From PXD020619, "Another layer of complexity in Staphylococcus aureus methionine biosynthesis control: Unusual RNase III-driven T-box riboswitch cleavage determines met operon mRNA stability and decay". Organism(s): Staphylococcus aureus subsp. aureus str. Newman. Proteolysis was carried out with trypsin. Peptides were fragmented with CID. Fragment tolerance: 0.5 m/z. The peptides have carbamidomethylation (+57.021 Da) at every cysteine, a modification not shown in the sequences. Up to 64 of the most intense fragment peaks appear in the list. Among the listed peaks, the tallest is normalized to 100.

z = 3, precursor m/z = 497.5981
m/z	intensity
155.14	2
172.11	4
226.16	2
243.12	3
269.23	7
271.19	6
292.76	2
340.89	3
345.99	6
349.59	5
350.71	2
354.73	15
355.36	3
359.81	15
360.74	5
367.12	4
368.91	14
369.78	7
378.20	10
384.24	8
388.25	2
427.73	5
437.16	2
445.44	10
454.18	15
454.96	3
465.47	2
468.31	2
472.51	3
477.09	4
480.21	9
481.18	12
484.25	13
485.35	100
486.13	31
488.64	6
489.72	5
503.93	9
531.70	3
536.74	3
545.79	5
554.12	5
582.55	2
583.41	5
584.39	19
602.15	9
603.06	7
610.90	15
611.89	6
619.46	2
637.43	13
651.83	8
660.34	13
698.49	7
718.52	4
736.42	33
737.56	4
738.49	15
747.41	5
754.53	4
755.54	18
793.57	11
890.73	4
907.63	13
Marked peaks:
mz,ion
172.11,b2
269.23,y2
271.19,b3
292.76,y5(2+)
359.81,b7-H2O(2+)
368.91,b7(2+)
378.20,y7(2+)
384.24,y3
445.44,b9-H2O(2+)
454.18,b9(2+)
468.31,y4-NH3
485.35,y4
503.93,b10(2+)
584.39,y5
610.90,y11(2+)
619.46,b6-H2O
637.43,b6
698.49,y6
718.52,b7-H2O
736.42,b7
737.56,b7 M+1
755.54,y7
793.57,b8
907.63,b9
Ranked matches:
#1 GNVK(+8.01)ETVGNVTDNK(+8.01) | almost certain
Mods: a heavy SILAC label on K4 and a heavy SILAC label on K14 | Error: +1.2 ppm | Cleavages seen: 9 of 13 | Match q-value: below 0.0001 | Residues the ladder does not order: G1-N2, K4-T6, N13-K14